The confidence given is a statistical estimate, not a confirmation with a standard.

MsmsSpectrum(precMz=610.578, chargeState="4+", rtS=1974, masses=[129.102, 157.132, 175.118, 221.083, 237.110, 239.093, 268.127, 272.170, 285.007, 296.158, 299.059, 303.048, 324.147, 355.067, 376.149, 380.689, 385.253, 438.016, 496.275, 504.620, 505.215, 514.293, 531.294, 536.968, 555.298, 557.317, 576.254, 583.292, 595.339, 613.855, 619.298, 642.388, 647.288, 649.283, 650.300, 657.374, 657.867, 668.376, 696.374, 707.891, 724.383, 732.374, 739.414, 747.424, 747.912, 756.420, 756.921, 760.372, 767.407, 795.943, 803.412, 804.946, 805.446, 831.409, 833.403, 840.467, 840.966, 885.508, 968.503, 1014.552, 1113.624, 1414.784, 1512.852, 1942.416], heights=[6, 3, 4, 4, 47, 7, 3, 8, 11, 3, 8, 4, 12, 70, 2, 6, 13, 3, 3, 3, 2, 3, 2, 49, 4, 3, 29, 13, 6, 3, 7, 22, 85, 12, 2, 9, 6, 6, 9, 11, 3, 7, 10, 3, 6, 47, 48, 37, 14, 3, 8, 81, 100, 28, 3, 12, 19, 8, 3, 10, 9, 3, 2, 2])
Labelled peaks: 175.118 (y1 +R), 272.170 (y2 +P), 385.253 (y3 +L), 514.293 (y4 +E), 642.388 (y5 +K), 885.508 (y7 +KD), 1014.552 (y8 +E), 1113.624 (y9 +V), 557.317 (y9++), 613.855 (y10++ +L), 657.374 (y11++ +S), 1414.784 (y12 +T), 707.891 (y12++), 756.420 (y13++ +P), 504.620 (y13+++), 804.946 (y14++ +P), 536.968 (y14+++), 840.467 (y15++ +A), 505.215 (b5), 576.254 (b6 +A), 647.288 (b7 +A), 324.147 (b7++), 760.372 (b8 +I), 380.689 (b8++), 831.409 (b9 +A), 747.912 (y13-NH3++), 795.943 (y14-H2O++), 583.292 (b7-CH4SO), 696.374 (b8-CH4SO), 767.407 (b9-CH4SO), 619.298 (a7), 732.374 (a8), 803.412 (a9), 296.158 (int(PPT)), 496.275 (int(PPTSL)), 595.339 (int(PPTSLV)), 756.921 (y13++ M+1), 805.446 (y14++ M+1), 840.966 (y15++ M+1)
ID: RSM[Oxidation]GGAAIAPPTSLVEKDKELPR
Probability correct: 99%
Mods: oxidation on M3; Calculated monoisotopic mass: 2438.2951 Da; Intensity explained: 77%; Protein match: Splicing factor 45 (RBM17, Q96I25); Protein positions: 168-190

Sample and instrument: organism=Homo sapiens. Proteins were digested with trypsin. Tandem mass spectra were obtained by HCD.